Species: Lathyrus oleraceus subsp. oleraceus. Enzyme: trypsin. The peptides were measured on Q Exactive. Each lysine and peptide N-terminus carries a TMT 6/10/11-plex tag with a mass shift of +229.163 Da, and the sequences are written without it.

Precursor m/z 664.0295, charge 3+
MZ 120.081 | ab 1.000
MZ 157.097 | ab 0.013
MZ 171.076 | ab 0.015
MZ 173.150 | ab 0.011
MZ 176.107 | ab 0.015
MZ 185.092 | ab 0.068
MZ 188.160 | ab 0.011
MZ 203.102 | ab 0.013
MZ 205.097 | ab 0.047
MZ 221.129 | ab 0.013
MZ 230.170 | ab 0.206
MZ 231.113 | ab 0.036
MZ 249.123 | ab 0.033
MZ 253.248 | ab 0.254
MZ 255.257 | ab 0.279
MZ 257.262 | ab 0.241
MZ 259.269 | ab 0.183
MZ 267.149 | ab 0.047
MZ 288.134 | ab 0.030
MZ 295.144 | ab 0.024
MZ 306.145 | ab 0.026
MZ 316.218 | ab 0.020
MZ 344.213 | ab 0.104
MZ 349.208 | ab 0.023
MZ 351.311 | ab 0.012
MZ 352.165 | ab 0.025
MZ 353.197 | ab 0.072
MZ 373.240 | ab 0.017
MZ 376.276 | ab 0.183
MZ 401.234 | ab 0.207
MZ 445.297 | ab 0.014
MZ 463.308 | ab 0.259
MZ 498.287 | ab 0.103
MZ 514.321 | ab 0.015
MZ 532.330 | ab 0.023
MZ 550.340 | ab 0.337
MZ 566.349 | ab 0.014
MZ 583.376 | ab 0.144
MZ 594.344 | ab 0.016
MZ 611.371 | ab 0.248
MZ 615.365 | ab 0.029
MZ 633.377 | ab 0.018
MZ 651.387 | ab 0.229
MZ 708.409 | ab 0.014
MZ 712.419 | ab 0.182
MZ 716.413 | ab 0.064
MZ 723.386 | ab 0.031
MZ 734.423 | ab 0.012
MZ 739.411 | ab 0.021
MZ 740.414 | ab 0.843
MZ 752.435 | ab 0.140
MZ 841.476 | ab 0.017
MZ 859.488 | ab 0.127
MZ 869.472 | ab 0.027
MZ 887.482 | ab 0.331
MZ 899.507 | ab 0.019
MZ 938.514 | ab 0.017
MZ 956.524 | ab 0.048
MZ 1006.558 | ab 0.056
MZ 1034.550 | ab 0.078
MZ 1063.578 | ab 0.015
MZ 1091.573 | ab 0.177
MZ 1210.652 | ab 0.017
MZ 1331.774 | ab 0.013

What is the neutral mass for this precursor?
By the relation M = (m/z − 1.00728) × 3, M is 1989.067 Da.

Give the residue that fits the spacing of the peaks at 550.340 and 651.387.
A gap of 101.047 fits threonine (T), residue mass 101.048.

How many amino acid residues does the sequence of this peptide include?
Its length is 14 residues.

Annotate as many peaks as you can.
- imm F, 120.081
- internal TT-H2O, 185.092
- internal TT, 203.102
- internal FG, 205.097
- internal FT-CO, 221.129
- intact tag, 230.170
- internal FT-H2O, 231.113
- internal FT, 249.123
- internal FF-CO, 267.149
- internal GFT-H2O, 288.134
- internal FF, 295.144
- internal GFT, 306.145
- a(1)+, 316.218
- b(1)+, 344.213
- internal FFG, 352.165
- a(2)+, 373.240
- y(1)+, 376.276
- b(2)+, 401.234
- y(2)-H2O+, 445.297
- y(2)+, 463.308
- b(3)+, 498.287
- y(3)-H2O+, 532.330
- y(3)+, 550.340
- a(4)+, 583.376
- b(4)-NH3+, 594.344
- b(4)+, 611.371
- y(4)-H2O+, 633.377
- y(4)+, 651.387
- a(5)+, 712.419
- b(5)-NH3+, 723.386
- y(5)-H2O+, 734.423
- b(5)+, 740.414
- y(5)+, 752.435
- a(6)+, 859.488
- b(6)-H2O+, 869.472
- b(6)+, 887.482
- y(6)+, 899.507
- y(7)-H2O+, 938.514
- y(7)+, 956.524
- a(7)+, 1006.558
- b(7)+, 1034.550
- a(8)+, 1063.578
- b(8)+, 1091.573

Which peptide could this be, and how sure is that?
NGPLEFFGFTTSSK 99%

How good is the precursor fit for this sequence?
A theoretical m/z of 664.0277 puts the error at +2.7 ppm.

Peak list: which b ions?
b1, b2, b3, b4, b5, b6, b7 and b8.

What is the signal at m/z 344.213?
The m/z 344.213 peak is b(1)+, meaning the first residue (N), charge 1+.

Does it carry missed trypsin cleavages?
No.